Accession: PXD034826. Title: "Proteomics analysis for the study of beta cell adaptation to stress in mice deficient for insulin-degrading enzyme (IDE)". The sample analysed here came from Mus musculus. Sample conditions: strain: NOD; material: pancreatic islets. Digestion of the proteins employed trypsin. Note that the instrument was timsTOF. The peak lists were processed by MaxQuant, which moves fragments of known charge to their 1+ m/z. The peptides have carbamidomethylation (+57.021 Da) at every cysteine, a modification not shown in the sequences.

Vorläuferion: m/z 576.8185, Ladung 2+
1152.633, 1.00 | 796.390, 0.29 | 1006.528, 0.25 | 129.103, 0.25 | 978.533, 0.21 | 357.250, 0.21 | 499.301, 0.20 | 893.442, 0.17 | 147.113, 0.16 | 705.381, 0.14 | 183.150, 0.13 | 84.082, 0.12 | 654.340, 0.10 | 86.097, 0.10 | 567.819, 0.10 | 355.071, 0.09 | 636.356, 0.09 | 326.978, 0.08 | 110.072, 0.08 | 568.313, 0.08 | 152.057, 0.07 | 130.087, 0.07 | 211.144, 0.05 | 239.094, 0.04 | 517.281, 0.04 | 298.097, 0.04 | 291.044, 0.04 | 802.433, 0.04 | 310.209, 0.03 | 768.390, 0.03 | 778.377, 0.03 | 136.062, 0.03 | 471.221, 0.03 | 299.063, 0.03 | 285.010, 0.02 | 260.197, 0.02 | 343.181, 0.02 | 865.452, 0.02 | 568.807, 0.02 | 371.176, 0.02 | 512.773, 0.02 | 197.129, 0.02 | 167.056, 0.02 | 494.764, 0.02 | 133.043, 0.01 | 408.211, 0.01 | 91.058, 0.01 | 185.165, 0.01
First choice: KRVDHCPIK (prob. 0.99)
PTMs: only the fixed ones
Theoretical neutral mass: 1151.6233 Da
Precursor mass error: -0.8 ppm
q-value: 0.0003
From protein: Peptidyl-prolyl cis-trans isomerase FKBP2 (Fkbp2, P45878)
Location: 35-43
Organism: Mus musculus
Order not shown by the fragments: R2-D4
Ions assigned: 84.082: Imm-K-NH3, 86.097: Imm-L/I, 110.072: Imm-H, 129.103: y1-H2O, 130.087: y1-NH3, 133.043: Imm-C(cam), 147.113: y1, 183.150: internal-PI-CO, 211.144: internal-PI, 260.197: y2, 298.097: internal-HC, 357.250: y3, 371.176: internal-CPI, 494.764: b8-H2O(2+), 499.301: b4, 512.773: y8(2+), 517.281: y4, 567.819: prec-H2O(2+), 636.356: b5, 654.340: y5, 768.390: a6, 778.377: b6-H2O, 796.390: b6, 865.452: a7, 893.442: b7, 978.533: a8, 1006.528: b8, 1152.633: prec